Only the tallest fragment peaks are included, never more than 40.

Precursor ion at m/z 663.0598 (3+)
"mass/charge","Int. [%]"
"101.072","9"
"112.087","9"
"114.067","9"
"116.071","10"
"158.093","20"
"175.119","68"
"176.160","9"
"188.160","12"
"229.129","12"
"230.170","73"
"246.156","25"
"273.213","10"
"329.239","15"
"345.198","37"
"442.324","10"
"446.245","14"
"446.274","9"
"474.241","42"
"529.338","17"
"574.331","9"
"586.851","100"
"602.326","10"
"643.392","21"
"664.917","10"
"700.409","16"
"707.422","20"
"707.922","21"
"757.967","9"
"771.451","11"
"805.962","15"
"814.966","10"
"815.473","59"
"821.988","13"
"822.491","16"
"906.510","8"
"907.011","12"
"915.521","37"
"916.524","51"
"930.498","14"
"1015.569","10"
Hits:
#1 [TMT6plex]-DELLK[TMT6plex]DLQQSIAR, probability 99%
Mass error: +3.0 ppm; Intensity explained: 75%; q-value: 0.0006
Labelled peaks: 175.119 = y1+ | 246.156 = y2+ | 446.274 = y4+ | 574.331 = y5+ | 815.473 = y7+ | 930.498 = y8+ | 821.988 = y12++ | 345.198 = b1+ | 474.241 = b2+ | 700.409 = b4+ | 529.338 = b5++ | 586.851 = b6++ | 643.392 = b7++ | 707.422 = b8++ | 771.451 = b9++ | 814.966 = b10++ | 158.093 = y1-NH3+ | 229.129 = y2-NH3+ | 805.962 = b10-H2O++ | 446.245 = a2+ | 101.072 = imm Q | 112.087 = imm R-NH3 | 230.170 = intact tag | 707.922 = b8++ 13C | 822.491 = y12++ 13C

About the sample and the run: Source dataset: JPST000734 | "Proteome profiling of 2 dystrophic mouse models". Sampled organism(s): Mus musculus. Sample conditions: strain: C57BL/6 background; material: tibialis anterior muscle; health: mixed: healthy and Duchenne muscular dystrophy models; time: 80 weeks of age; multiplexed genotypes: wild type, mdx, mdx52 (3 mice each); fraction: IEF fraction 44. Proteins were cut into peptides with trypsin. Instrument used: Q Exactive. Fragmentation used: HCD.